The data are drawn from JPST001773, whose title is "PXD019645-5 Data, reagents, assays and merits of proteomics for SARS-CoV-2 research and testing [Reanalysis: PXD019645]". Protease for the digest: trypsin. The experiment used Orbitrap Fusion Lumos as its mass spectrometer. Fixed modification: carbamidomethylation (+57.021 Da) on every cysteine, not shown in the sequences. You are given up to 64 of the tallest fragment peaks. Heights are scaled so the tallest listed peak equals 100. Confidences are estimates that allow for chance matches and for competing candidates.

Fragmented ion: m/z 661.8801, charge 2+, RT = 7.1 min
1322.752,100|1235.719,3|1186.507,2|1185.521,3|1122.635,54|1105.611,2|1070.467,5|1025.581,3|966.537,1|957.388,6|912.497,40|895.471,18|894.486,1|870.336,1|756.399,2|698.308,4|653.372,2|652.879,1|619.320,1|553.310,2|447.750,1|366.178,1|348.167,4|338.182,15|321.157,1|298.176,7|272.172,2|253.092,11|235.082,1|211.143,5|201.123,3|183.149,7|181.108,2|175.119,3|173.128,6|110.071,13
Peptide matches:
1. SLPLPSSVNRPR (0.95)
Modifications: none | Calculated mass: 1321.7466 Da | Mass error: -0.7 ppm | Matched intensity: 72% | Bonds covered: 6 of 11 | Measured neutral mass: 1321.746 Da
Annotated peaks: 173.128 -> a2, 175.119 -> y1, 183.149 -> int(LP-CO), 201.123 -> b2, 211.143 -> int(LP), 272.172 -> y2, 298.176 -> b3, 447.750 -> y8-H2O++, 553.310 -> y10-NH3++, 652.879 -> prec-H2O++, 653.372 -> prec-NH3++, 894.486 -> y8-H2O, 912.497 -> y8, 1025.581 -> y9, 1105.611 -> y10-NH3, 1122.635 -> y10, 1235.719 -> y11, 1322.752 -> prec